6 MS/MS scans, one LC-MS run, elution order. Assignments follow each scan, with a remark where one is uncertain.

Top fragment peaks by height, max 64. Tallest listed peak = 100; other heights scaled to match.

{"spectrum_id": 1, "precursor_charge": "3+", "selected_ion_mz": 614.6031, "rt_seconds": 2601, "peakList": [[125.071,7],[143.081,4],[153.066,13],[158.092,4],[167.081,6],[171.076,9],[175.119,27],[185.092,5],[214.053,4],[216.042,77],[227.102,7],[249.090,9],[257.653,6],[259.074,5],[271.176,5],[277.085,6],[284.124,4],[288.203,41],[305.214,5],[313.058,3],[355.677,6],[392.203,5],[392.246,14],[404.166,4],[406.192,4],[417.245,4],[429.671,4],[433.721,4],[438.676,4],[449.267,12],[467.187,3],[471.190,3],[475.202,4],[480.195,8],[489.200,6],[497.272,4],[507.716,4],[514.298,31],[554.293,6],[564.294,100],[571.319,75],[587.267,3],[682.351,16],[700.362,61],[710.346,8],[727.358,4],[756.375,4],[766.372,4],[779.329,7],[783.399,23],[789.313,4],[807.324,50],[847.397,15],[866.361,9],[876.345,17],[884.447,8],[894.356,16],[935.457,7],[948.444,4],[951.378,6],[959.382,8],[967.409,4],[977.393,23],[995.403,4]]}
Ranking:
1. [TMTpro]-SGDY[Phospho]STM[Oxidation]EGPELR: 0.99
Modified residues: a TMTpro tag on the N-terminus, phosphorylation on Y4 and oxidation on M7
Ions assigned:
ion	m/z
y1-17	158.092
y1	175.119
imm(Y(ph))	216.042
int PE	227.102
int TM[Oxidation]	249.090
y4^2	257.653
int M[Oxidation]E-18	259.074
y2-17	271.176
int M[Oxidation]E	277.085
int EGP	284.124
y2	288.203
whole tag	305.214
b1	392.246
y3	417.245
b2	449.267
y4-17	497.272
y4	514.298
y5-17	554.293
b3	564.294
y5	571.319
y6-18	682.351
y6	700.362
a4	779.329
y7-64	783.399
b4-18	789.313
b4	807.324
y7	847.397
a5	866.361
b5-18	876.345
y8-64	884.447
b5	894.356
y8	948.444
a6	967.409
b6-18	977.393
b6	995.403

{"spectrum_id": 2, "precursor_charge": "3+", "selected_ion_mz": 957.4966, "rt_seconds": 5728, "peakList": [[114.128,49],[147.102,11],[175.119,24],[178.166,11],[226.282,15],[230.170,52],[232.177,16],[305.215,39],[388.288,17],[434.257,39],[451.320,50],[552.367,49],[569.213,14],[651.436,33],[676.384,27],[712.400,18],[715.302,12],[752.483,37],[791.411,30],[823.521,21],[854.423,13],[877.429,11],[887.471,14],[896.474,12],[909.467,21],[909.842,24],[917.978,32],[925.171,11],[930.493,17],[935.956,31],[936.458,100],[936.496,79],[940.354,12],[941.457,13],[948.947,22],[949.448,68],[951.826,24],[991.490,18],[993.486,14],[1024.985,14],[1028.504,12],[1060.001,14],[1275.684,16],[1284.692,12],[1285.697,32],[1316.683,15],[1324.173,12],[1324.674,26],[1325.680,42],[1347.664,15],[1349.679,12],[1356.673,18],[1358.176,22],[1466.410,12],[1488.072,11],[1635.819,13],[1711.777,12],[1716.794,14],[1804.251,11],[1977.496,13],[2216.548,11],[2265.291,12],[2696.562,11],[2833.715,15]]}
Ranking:
1. [TMTpro]-EIEDAEK[TMTpro]Y[Phospho]SFM[Oxidation]ATVTK[TMTpro]: 0.95
Modified residues: a TMTpro tag on the N-terminus, a TMTpro tag on K7, phosphorylation on Y8, oxidation on M11 and a TMTpro tag on K16
Ions assigned:
ion	m/z
whole tag	305.215
b1	434.257
y1	451.320
y2	552.367
y3	651.436
b3	676.384
b7^2	712.400
y4	752.483
b4	791.411
y5	823.521
b9^2	877.429
p-17^3	951.826
b6	991.490
b12^2	1060.001

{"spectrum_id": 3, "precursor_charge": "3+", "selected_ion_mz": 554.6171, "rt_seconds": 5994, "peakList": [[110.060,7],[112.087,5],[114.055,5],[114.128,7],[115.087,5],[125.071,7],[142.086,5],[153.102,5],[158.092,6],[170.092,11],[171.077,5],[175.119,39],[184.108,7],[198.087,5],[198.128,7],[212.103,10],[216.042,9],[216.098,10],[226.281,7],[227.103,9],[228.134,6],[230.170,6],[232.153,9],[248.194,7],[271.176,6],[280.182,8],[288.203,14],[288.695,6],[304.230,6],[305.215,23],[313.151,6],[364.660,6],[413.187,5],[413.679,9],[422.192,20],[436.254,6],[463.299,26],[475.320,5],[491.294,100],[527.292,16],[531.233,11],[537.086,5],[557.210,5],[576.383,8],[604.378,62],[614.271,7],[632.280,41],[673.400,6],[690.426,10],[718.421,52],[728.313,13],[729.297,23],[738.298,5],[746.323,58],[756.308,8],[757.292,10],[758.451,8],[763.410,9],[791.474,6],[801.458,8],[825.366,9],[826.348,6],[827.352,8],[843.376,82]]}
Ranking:
1. [TMTpro]-WLNTPNTY[Phospho]LR: 0.99
Modified residues: a TMTpro tag on the N-terminus and phosphorylation on Y8
Ions assigned:
ion	m/z
imm(R-17)	112.087
y1-17	158.092
y1	175.119
int PN-28	184.108
int NT-18	198.087
int PN	212.103
imm(Y(ph))	216.042
int NT	216.098
int LN	228.134
y2-17	271.176
y2	288.203
whole tag	305.215
int NTP	313.151
y5-18^2	364.660
y6-18^2	413.187
y6-17^2	413.679
y6^2	422.192
a1	463.299
b1	491.294
y3	531.233
a2	576.383
b2	604.378
y4-18	614.271
y4	632.280
a3	690.426
b3	718.421
y5-18	728.313
y5-17	729.297
y5	746.323
b4-18	801.458
y6-18	825.366
y6-17	826.348
y6	843.376

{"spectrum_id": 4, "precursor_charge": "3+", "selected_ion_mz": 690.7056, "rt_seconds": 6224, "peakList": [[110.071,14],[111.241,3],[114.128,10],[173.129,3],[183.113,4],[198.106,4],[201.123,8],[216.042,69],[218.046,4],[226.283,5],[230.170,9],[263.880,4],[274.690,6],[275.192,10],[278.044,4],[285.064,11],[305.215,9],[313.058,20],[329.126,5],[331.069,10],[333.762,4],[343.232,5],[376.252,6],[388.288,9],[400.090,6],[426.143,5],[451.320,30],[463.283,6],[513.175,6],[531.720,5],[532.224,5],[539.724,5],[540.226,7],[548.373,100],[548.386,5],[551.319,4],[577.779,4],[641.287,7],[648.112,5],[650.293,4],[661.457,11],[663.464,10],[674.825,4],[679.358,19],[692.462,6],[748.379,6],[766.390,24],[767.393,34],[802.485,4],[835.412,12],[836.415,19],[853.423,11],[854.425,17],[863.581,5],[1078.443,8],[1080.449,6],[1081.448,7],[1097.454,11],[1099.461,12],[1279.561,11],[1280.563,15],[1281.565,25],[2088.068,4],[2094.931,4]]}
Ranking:
1. [TMTpro]-ASSESSY[Phospho]LSILPK[TMTpro]: 0.95
Modified residues: a TMTpro tag on the N-terminus, phosphorylation on Y7 and a TMTpro tag on K13
Ions assigned:
ion	m/z
imm(Y(ph))	216.042
y2^2	274.690
whole tag	305.215
b1	376.252
y1	451.320
b2	463.283
y2	548.373
y3	661.457
b4	679.358
b5-18	748.379
b5	766.390
b6-18	835.412
b6	853.423
b7-18	1078.443

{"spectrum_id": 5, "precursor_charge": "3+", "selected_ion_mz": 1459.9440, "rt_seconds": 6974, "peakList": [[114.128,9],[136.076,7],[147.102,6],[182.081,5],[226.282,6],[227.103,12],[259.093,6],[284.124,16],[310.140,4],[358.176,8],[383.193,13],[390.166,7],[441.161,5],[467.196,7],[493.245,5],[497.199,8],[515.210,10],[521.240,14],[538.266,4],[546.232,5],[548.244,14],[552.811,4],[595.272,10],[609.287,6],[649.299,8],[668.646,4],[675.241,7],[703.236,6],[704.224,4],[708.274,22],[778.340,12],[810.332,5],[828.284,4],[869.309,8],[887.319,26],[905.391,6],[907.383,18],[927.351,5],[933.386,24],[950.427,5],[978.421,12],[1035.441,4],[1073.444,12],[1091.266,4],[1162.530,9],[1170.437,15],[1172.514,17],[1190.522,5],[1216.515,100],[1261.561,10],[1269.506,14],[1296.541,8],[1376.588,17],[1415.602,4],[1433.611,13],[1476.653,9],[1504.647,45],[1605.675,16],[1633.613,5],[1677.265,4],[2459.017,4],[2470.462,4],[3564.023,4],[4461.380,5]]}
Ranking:
1. [TMTpro]-Y[Phospho]C[Carbamidomethyl]PQGTVADGAPSGTGDC[Carbamidomethyl]PDPGEVPEYPPYYQEEAGY: 0.90
Modified residues: a TMTpro tag on the N-terminus, phosphorylation on Y1, carbamidomethylation on C2 and carbamidomethylation on C18
Ions assigned:
ion	m/z
imm(Y)	136.076
y1	182.081
int PE	227.103
int EE	259.093
int PGE	284.124
y3	310.140
int YPP	358.176
int PGEV	383.193
int PEY	390.166
int PSGTGD	515.210
int YPPY	521.240
b1	548.244
int PDPGEV	595.272
int PGEVPE	609.287
int PPYYQ	649.299
b2	708.274
int PPYYQE	778.340
int PYYQEE	810.332
a4	905.391
b4	933.386
b6-18	1073.444
a7	1162.530
b7-18	1172.514
b7	1190.522
y10	1216.515
b8	1261.561
b9	1376.588
b10-18	1415.602
b10	1433.611
a11	1476.653
b11	1504.647
y13	1605.675

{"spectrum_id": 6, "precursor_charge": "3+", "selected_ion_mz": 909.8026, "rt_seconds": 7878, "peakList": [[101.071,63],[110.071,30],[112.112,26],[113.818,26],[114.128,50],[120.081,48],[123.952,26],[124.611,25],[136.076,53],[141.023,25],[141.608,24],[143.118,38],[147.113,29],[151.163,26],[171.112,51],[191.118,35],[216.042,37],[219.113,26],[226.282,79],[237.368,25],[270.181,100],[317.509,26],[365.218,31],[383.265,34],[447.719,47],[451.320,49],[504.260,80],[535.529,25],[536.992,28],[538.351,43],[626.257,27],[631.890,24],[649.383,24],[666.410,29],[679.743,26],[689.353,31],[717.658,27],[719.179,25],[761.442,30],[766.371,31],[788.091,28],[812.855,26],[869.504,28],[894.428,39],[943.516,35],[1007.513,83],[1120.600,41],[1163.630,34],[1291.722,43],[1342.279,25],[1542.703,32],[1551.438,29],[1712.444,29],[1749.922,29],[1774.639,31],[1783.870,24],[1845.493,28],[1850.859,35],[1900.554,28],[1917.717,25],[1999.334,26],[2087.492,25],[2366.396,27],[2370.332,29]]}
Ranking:
1. [TMTpro]-NM[Oxidation]AEQIIQEIY[Phospho]SQIQSK[TMTpro]: 0.70
2. [TMTpro]-NM[Oxidation]AEQIIQEIYS[Phospho]QIQSK[TMTpro]: 0.20
These differ only in where the modification sits.
Ions assigned, taking the likeliest candidate:
ion	m/z
imm(Q)	101.071
imm(Y)	136.076
imm(Y(ph))	216.042
y1	451.320
y2	538.351
y3-17	649.383
y3	666.410
b4	766.371
b5	894.428
b6-64	943.516
b6	1007.513
b7	1120.600

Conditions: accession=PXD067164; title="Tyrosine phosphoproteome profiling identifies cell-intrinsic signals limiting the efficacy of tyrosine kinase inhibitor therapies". The sample analysed here came from Homo sapiens. Urea lysis, reduction/alkylation, trypsin digestion, C18 desalting, TMTpro labelling and pooling, anti-phosphotyrosine (4G10, PT-66) immunoprecipitation plus Fe-NTA enrichment; 140-min C18 nanoLC gradient, DDA on Orbitrap Exploris 480. Sample details: material: cultured cancer cells; medium: RPMI-1640 with 10% FBS; extract: phosphotyrosine peptide immunoprecipitation then Fe-NTA enrichment. Digestion: trypsin. These are HCD spectra acquired on Orbitrap Exploris 480.